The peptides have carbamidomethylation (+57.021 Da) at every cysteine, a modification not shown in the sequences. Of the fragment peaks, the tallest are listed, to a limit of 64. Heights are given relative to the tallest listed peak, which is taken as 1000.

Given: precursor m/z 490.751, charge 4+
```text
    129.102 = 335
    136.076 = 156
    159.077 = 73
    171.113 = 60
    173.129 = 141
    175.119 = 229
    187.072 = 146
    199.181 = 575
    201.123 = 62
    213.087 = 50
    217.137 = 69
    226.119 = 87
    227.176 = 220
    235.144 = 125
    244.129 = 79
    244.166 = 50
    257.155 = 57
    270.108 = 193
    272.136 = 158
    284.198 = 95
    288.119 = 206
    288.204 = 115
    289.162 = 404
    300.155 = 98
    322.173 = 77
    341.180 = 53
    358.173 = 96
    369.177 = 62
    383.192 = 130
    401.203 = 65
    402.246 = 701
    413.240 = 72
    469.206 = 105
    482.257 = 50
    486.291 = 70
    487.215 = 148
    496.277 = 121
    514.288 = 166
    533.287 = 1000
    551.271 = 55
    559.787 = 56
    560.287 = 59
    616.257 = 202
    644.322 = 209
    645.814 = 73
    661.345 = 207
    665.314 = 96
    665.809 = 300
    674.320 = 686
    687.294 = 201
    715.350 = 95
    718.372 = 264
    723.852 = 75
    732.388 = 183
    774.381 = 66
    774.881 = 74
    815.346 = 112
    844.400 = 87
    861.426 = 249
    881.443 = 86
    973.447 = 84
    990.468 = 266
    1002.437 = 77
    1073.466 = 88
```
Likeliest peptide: LLGETVGGDKEEAQMINR
Estimated probability: 0.99
Modifications: none; Matched intensity: 75%; Cleavages seen: 15 of 17; Taxon: Homo sapiens
Annotated peaks: y1 +R at 175.119 | y2 +N at 289.162 | y3 +I at 402.246 | y4 +M at 533.287 | y5 +Q at 661.345 | y6 +A at 732.388 | y7 +E at 861.426 | y8 +E at 990.468 | y9++ +K at 559.787 | y11++ +GD at 645.814 | y12++ +G at 674.320 | y13++ +V at 723.852 | y14++ +T at 774.381 | b2 +LL at 227.176 | b3 +G at 284.198 | b4 +E at 413.240 | b5 +T at 514.288 | y2-NH3 at 272.136 | y5-NH3 at 644.322 | y6-NH3 at 715.350 | y7-NH3 at 844.400 | y8-NH3 at 973.447 | y9-NH3++ at 551.271 | y12-H2O++ at 665.314 | y12-NH3++ at 665.809 | b5-H2O at 496.277 | a2 at 199.181 | a5 at 486.291 | internal GE-CO at 159.077 | internal LG at 171.113 | internal TV-CO at 173.129 | internal GE at 187.072 | internal TV at 201.123 | internal DK at 244.129 | internal GET-H2O at 270.108 | internal GET at 288.119 | internal LGE at 300.155 | internal GGDK at 358.173 | internal LGET at 401.203 | y9++ isotope at 560.287 | y14++ isotope at 774.881

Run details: The sample comes from Homo sapiens. Ions fragmented via HCD.